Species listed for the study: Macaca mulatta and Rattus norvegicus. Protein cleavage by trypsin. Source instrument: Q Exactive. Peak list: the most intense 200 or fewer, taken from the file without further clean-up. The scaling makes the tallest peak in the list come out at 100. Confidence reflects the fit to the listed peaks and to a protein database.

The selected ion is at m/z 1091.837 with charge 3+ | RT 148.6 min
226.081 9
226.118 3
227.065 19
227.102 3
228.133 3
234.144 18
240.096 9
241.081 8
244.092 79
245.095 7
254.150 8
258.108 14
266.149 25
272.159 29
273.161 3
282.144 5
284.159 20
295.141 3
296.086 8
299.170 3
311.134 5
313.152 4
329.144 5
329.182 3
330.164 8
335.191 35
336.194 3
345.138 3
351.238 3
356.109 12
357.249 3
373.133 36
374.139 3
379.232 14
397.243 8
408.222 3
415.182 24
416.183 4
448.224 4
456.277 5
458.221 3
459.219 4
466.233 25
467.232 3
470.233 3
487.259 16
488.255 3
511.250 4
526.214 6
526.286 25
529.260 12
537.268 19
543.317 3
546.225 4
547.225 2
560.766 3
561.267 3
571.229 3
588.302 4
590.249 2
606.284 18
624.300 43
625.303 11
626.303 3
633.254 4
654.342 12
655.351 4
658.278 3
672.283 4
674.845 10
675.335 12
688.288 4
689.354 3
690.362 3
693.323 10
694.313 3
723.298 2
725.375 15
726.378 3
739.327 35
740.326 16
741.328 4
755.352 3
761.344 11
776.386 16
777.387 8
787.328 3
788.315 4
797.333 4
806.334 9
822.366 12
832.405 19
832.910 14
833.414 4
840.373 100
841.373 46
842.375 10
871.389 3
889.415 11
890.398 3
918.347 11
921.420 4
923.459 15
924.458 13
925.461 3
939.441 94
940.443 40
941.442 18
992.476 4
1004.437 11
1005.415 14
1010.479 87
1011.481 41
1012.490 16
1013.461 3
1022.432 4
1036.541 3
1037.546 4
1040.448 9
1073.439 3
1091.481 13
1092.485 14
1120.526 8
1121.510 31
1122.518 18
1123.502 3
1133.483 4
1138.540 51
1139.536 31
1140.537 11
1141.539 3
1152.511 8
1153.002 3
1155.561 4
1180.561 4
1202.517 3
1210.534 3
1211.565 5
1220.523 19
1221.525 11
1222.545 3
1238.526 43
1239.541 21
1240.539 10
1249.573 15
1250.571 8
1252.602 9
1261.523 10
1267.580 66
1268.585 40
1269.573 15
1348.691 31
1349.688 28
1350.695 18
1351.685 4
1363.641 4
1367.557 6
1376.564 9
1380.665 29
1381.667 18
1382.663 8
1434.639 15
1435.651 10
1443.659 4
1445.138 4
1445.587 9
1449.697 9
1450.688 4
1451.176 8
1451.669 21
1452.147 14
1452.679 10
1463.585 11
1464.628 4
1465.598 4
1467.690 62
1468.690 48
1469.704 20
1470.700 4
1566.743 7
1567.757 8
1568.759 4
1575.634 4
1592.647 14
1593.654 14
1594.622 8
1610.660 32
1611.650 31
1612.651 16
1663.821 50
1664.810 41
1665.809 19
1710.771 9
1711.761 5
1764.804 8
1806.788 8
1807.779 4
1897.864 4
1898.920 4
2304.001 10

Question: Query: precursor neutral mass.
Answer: By the relation M = (m/z − 1.00728) × 3, M is 3272.489 Da.

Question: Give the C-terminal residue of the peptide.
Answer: Lysine [K].

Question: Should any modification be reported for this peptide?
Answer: None.

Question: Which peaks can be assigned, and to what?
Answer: b2-H2O 226.081, b2-NH3 227.065, internal-EP 227.102, y2 234.144, internal-QE-H2O 240.096, b2 244.092, b2 M+1 245.095, internal-AVT-H2O 254.150, internal-QE 258.108, internal-PVS-H2O 266.149, internal-AVT 272.159, internal-AVT M+1 273.161, internal-PVS 284.159, internal-QAV 299.170, internal-EQA-H2O 311.134, internal-EQA 329.144, internal-SLE 330.164, y3 335.191, y3 M+1 336.194, a3 345.138, b3-NH3 356.109, b3 373.133, b3 M+1 374.139, internal-PVSL 397.243, internal-PTTD 415.182, internal-PTTD M+1 416.183, y4-H2O 448.224, internal-SLEQ 458.221, internal-SKQD 459.219, y4 466.233, y4 M+1 467.232, internal-PVSLE 526.286, y5 537.268, internal-PTTDM 546.225, internal-PTTDM M+1 547.225, y11-H2O++ 560.766, y11-H2O++ M+1 561.267, b5 571.229, y6-H2O 606.284, y6 624.300, y6 M+1 625.303, y6 M+2 626.303, internal-PTTDMS 633.254, internal-PVSLEQ 654.342, b6 672.283, b13-H2O++ 723.298, y7 739.327, y7 M+1 740.326, y7 M+2 741.328, y8-H2O 822.366, y16++ 832.405, y16++ M+1 832.910, y16++ M+2 833.414, y8 840.373, y8 M+1 841.373, y8 M+2 842.375, b8 918.347, y9-H2O 921.420, y9 939.441, y9 M+1 940.443, y9 M+2 941.442, y10-H2O 992.476, y10 1010.479, y10 M+1 1011.481, y10 M+2 1012.490, y11-H2O 1120.526, y11-NH3 1121.510, y11-NH3 M+1 1122.518, b20-H2O++ 1123.502, b10 1133.483, y11 1138.540, y11 M+1 1139.536, y11 M+2 1140.537, y11 M+3 1141.539, y12-H2O 1249.573, y12-H2O M+1 1250.571, b11 1261.523, y12 1267.580, y12 M+1 1268.585, y13-NH3 1363.641, b12 1376.564, y13 1380.665, y13 M+1 1381.667, y13 M+2 1382.663, b13-H2O 1445.587, y14-H2O 1449.697, y14-H2O M+1 1450.688, y27++ 1451.176, y27++ M+1 1451.669, b13 1463.585, y14 1467.690, y14 M+1 1468.690, y14 M+2 1469.704, y14 M+3 1470.700, y15 1566.743, y15 M+1 1567.757, y15 M+2 1568.759, b14-H2O 1592.647, b14-H2O M+1 1593.654, b14 1610.660, b14 M+1 1611.650, b14 M+2 1612.651, y16 1663.821, y16 M+1 1664.810, y16 M+2 1665.809, b16 1806.788, b16 M+1 1807.779

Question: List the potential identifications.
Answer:
1) DQEPTTDMSKQDSFPVSLEQAVTDSAMTSK (confidence 0.90)

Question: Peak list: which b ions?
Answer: b2, b3, b5, b6, b8, b10, b11, b12, b13, b14 and b16.

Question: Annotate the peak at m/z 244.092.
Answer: Peak at m/z 244.092, assigned b2: the first 2 residues (DQ), charge 1+.

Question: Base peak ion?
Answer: m/z 840.373 = y8; the last 8 residues (TDSAMTSK), charge 1+.

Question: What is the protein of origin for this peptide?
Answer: Microtubule-associated protein (MAP2, F6Y384, Macaca mulatta), residues 486 to 515; the same sequence is also encoded elsewhere (other genes: 1).